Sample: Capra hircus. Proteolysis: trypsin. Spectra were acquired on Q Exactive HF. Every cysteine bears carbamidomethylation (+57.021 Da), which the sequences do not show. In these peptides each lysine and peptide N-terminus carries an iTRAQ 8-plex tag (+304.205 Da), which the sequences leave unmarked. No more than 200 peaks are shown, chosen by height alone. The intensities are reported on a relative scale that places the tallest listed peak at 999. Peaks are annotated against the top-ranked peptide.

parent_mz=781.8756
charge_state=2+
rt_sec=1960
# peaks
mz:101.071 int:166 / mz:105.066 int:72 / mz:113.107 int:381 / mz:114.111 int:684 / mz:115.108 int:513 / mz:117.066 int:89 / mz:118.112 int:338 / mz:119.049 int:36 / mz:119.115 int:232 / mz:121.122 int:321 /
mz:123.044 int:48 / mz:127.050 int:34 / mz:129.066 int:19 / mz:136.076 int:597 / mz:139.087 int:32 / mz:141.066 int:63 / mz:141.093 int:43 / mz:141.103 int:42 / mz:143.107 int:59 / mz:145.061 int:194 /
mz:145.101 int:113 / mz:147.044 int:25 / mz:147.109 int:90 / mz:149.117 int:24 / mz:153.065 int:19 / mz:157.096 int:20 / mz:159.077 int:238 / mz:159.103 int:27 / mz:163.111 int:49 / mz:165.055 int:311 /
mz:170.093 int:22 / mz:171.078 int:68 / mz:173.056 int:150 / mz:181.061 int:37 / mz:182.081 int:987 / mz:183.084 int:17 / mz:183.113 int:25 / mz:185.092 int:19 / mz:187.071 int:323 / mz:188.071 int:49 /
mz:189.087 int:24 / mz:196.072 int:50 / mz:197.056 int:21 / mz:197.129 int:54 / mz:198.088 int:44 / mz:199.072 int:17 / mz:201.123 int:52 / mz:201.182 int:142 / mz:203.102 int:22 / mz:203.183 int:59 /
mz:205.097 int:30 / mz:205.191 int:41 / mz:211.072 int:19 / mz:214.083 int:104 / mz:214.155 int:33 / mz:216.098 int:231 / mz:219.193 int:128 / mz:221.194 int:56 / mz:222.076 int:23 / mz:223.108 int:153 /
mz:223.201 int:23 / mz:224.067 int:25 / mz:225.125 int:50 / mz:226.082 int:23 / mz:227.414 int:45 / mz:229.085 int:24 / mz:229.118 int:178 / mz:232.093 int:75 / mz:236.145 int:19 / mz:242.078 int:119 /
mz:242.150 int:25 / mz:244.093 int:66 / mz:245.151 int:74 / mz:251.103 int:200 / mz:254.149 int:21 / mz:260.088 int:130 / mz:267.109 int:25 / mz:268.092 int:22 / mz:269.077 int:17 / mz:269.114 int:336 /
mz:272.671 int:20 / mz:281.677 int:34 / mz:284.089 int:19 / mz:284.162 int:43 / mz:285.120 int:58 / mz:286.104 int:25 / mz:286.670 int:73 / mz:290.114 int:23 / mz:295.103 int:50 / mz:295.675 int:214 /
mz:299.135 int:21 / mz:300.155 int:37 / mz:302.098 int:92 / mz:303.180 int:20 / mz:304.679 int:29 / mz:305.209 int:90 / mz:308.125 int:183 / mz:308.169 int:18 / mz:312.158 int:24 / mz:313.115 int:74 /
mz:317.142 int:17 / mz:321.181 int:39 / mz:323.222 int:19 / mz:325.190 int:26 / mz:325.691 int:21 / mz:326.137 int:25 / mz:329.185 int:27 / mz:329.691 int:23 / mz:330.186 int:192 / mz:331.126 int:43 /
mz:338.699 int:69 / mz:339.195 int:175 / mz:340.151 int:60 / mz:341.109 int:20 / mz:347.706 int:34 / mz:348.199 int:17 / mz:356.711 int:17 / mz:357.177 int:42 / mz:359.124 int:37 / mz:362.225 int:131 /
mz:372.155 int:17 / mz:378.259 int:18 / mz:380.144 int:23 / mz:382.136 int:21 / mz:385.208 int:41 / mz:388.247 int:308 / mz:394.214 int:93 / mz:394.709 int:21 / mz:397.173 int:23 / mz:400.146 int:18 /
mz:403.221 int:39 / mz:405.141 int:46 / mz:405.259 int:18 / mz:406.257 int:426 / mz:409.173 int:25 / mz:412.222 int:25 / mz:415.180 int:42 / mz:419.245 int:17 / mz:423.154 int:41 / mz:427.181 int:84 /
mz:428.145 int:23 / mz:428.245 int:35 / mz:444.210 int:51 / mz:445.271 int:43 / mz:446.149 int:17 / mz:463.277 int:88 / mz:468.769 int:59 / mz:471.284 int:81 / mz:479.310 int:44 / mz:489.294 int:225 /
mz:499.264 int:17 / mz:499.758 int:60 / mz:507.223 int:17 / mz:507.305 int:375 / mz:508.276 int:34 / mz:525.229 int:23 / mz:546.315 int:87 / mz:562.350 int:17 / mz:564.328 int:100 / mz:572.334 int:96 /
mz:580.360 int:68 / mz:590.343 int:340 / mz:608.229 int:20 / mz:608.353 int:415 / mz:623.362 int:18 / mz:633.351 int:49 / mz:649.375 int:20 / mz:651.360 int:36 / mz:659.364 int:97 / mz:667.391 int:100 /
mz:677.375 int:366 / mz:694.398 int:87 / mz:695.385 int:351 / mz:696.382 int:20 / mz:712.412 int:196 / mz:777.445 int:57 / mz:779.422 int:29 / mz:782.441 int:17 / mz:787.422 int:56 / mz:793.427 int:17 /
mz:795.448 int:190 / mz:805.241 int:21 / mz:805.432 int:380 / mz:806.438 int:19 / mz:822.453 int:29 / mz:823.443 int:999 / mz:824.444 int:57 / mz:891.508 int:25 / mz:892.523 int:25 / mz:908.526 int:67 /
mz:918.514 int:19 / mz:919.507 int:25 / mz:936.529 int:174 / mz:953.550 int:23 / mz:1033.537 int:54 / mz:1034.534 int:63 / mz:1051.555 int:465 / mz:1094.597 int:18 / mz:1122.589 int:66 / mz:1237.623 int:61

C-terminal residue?
Tyrosine, written Y.

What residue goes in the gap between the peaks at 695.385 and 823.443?
Gap: 128.058 | Match: glutamine (Q) | Residue mass: 128.059

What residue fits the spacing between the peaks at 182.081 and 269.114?
Observed 87.033, residue mass 87.032, matched to serine (S).

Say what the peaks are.
182.081  y(1)+ +Y
269.114  y(2)+ +S
326.137  y(3)+ +G
406.257  b(1)+ +T
507.305  b(2)+ +T
608.353  b(3)+ +T
695.385  b(4)+ +S
823.443  b(5)+ +Q
936.529  b(6)+ +L
1051.555  b(7)+ +D
1122.589  b(8)+ +A
1237.623  b(9)+ +D
251.103  y(2)-H2O+
308.125  y(3)-H2O+
423.154  y(4)-H2O+
489.294  b(2)-H2O+
590.343  b(3)-H2O+
677.375  b(4)-H2O+
805.432  b(5)-H2O+
918.514  b(6)-H2O+
919.507  b(6)-NH3+
1033.537  b(7)-H2O+
1034.534  b(7)-NH3+
378.259  a(1)+
479.310  a(2)+
580.360  a(3)+
667.391  a(4)+
795.448  a(5)+
1094.597  a(8)+
117.066  GS-CO internal
127.050  GS-H2O internal
145.061  GS internal
159.077  DA-CO internal
171.078  TS-H2O internal
173.056  DG internal
185.092  TT-H2O internal
187.071  DA internal
189.087  TS internal
198.088  SQ-H2O internal
201.123  LD-CO internal
203.102  TT internal
214.155  QL-CO internal
216.098  SQ internal
229.118  LD internal
242.078  DGS-H2O internal
242.150  QL internal
244.093  ADG internal
260.088  DGS internal
299.135  TSQ-H2O internal
300.155  LDA internal
302.098  DAD internal
317.142  TSQ internal
331.126  ADGS internal
357.177  QLD internal
415.180  LDAD internal
444.210  SQLD internal
101.071  imm(Q)
136.076  imm(Y)
305.209  cleaved tag
113.107  reporter ion
114.111  reporter ion
115.108  reporter ion
118.112  reporter ion
119.115  reporter ion
121.122  reporter ion
183.084  y(1)+ iso1
696.382  b(4)+ iso1
806.438  b(5)-H2O+ iso1
824.444  b(5)+ iso1

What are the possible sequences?
TTTSQLDADGSY
Probability: 99%